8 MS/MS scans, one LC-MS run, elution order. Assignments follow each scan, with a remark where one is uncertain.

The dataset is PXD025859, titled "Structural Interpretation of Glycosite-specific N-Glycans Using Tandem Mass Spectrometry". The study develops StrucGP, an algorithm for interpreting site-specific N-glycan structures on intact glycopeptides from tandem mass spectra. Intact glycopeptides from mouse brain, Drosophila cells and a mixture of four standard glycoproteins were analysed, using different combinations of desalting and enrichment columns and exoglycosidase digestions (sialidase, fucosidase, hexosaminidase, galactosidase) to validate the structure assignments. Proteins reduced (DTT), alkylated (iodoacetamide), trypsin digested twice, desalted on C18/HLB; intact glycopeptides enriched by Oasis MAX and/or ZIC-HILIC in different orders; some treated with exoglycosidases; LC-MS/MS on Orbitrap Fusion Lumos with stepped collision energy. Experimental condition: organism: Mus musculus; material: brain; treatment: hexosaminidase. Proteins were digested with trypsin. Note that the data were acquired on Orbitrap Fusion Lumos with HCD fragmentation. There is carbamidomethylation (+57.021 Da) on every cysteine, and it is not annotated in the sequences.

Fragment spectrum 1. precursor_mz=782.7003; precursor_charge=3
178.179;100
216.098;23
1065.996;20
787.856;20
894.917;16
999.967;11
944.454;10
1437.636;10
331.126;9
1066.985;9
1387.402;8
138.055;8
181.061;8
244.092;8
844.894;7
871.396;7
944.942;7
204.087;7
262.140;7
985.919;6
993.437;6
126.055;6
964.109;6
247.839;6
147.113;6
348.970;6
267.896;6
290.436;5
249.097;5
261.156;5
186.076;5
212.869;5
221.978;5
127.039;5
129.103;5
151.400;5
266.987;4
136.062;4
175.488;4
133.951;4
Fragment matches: 216.098 (b(2)), 1065.996 (y(18)++), 787.856 (y(13)++), 894.917 (y(15)++), 999.967 (y(17)-NH3++), 944.454 (y(16)++), 1437.636 (y(12)), 331.126 (b(3)), 262.140 (y(2)), 147.113 (y(1)), 129.103 (y(1)-H2O)
Shortlist:
1) SQN[+0.9840]QVTIHSQDQEHGHKEN[+0.9840]K	low
2) SQN[+0.9840]QVTIHSQ[+0.9840]DQEHGHKENK	very low
3) SQN[+0.9840]QVTIHSQDQ[+0.9840]EHGHKENK	very low
Same sequence; the site is what is uncertain.

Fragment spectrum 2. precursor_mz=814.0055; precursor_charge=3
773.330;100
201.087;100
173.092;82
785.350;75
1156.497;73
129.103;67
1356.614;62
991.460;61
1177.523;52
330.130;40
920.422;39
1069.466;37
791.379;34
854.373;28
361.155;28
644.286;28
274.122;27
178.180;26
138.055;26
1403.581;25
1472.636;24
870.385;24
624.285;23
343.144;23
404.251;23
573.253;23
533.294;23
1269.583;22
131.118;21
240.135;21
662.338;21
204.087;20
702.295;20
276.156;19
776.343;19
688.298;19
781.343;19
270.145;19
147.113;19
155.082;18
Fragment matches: 785.350 (y(13)++), 129.103 (y(1)-H2O), 1472.636 (y(12)), 276.156 (y(2)), 776.343 (y(13)-H2O++), 688.298 (y(11)++), 781.343 (prec-H3PO4+++), 147.113 (y(1))
Shortlist:
1) KNNFS[+79.9663]AEPPHQNGECYPNEK	low

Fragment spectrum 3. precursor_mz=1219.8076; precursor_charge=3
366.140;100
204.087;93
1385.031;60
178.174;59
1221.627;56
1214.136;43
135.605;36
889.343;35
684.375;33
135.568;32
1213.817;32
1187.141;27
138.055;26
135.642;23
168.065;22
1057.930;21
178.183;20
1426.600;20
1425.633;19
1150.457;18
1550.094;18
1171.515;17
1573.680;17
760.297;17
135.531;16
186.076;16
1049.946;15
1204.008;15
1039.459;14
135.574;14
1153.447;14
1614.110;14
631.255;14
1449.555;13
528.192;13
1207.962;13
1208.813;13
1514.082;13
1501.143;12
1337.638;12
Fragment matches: 1385.031 (y(26)++), 1214.136 (prec-NH3+++), 889.343 (b(8)), 1187.141 (prec-H3PO4+++), 760.297 (b(7)), 1614.110 (y(30)++), 631.255 (b(6)), 1449.555 (y(27)++), 528.192 (int PEEDG), 1514.082 (y(28)++)
Shortlist:
1) AETEEAEEPEEDGEDNASGSASKHS[+79.9663]PTEDDESAK	very low
2) AETEEAEEPEEDGEDNASGSASKHSPTEDDES[+79.9663]AK	very low
3) AETEEAEEPEEDGEDNASGSASKHSPT[+79.9663]EDDESAK	very low
Same sequence; the site is what is uncertain.

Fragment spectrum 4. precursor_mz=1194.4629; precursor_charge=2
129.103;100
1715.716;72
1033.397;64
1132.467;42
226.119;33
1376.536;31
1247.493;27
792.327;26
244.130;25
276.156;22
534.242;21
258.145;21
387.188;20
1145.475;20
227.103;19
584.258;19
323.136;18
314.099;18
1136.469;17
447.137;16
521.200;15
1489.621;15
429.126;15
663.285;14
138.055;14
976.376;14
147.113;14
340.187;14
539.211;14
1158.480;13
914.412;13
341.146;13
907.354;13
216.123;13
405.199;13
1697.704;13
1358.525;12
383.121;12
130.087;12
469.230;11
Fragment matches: 129.103 (y(1)-H2O), 1715.716 (y(15)-H3PO4), 1033.397 (y(9)-H3PO4), 1132.467 (y(10)-H3PO4), 1376.536 (y(12)-H3PO4), 1247.493 (y(11)-H3PO4), 792.327 (y(6)), 244.130 (int DK), 276.156 (y(2)), 534.242 (y(4)), 258.145 (y(2)-H2O), 387.188 (y(3)-H2O), 1145.475 (prec-H3PO4++), 227.103 (int PE), 584.258 (int PEIED), 314.099 (b(3)-H2O), 447.137 (b(4)), 1489.621 (y(13)-H3PO4), 429.126 (b(4)-H2O), 663.285 (y(5)), 976.376 (y(8)-H3PO4), 147.113 (y(1)), 340.187 (int PEI), 1158.480 (b(10)), 914.412 (b(8)), 907.354 (y(7)), 405.199 (y(3)), 130.087 (y(1)-NH3), 469.230 (int PEIE)
Shortlist:
1) ESDDKPEIEDVGS[+79.9663]DEEEEEK	very high
PTMs: phosphorylation on S13
Explained intensity: 81%

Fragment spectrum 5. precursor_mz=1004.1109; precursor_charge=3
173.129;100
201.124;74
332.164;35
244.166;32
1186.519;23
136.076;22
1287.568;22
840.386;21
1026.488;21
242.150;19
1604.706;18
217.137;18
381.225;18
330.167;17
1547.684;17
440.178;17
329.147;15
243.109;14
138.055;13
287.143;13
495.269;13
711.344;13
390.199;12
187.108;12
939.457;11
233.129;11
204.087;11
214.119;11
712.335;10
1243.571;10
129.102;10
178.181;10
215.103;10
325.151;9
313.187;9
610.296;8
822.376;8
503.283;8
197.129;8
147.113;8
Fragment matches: 242.150 (b(2)), 390.199 (y(3)), 129.102 (y(1)-H2O), 313.187 (b(3)), 503.283 (y(4)), 147.113 (y(1))
Shortlist:
1) QLAPGMVQQMQSVCSDCN[+0.9840]GEGEVINEK isolated at M+1	low
2) QLAPGMVQ[+0.9840]QMQSVCSDCNGEGEVINEK isolated at M+1	very low

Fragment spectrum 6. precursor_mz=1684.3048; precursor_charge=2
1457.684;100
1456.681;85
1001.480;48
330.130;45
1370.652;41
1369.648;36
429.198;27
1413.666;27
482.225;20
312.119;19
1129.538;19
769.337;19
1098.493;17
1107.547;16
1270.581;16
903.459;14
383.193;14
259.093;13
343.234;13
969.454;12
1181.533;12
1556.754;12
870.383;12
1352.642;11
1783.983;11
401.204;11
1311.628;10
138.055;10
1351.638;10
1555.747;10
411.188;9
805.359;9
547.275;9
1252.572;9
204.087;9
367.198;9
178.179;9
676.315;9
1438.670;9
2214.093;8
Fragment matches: 1457.684 (y(14) isotope), 1456.681 (y(14)), 1001.480 (y(9)), 330.130 (b(3)), 429.198 (b(4)), 482.225 (int PPATD), 312.119 (b(3)-H2O), 1129.538 (y(11)), 259.093 (b(2)), 1556.754 (y(15) isotope), 401.204 (a(4)), 1555.747 (y(15)), 411.188 (b(4)-H2O), 805.359 (y(7)), 547.275 (y(5)), 367.198 (int PPAT), 676.315 (y(6)), 1438.670 (y(14)-H2O)
Shortlist:
1) EEAVIPPATDTGETVETAVPTEGAPVEEAEAEK isolated at M+1	high
PTMs: none
Explained intensity: 58%

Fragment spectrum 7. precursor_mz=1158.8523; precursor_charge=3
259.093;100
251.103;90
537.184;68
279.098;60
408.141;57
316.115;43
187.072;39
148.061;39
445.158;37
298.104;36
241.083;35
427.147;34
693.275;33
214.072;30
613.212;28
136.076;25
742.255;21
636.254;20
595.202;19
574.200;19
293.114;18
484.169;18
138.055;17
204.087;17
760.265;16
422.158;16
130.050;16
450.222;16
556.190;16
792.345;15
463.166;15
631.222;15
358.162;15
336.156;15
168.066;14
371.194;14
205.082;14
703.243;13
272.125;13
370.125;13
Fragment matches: none
Shortlist: unknown

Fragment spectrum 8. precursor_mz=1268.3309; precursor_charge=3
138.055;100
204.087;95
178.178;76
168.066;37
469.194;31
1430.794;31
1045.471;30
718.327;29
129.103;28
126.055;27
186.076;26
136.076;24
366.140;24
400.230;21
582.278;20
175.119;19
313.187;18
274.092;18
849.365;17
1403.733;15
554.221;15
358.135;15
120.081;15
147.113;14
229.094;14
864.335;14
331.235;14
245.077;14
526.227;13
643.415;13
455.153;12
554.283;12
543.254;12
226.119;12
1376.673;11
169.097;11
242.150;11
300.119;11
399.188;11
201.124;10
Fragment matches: 1430.794 (y(13)), 129.103 (y(1)-H2O), 136.076 (imm. Y), 313.187 (int IAQ), 1403.733 (y(26)++), 554.221 (b(6)-NH3), 358.135 (b(3)), 120.081 (imm. F), 147.113 (y(1)), 229.094 (b(2)), 331.235 (y(3)), 643.415 (y(6)), 455.153 (b(5)-NH3), 1376.673 (b(14)-H2O), 300.119 (int PSD), 399.188 (int PSDV)
Shortlist:
1) NNEGGVIAQLPSDVTSFN[+0.9840]QTGLKPGEEYIVNVVALK isolated at M+1	low
2) NNEGGVIAQLPSDVTSFNQ[+0.9840]TGLKPGEEYIVNVVALK isolated at M+1	very low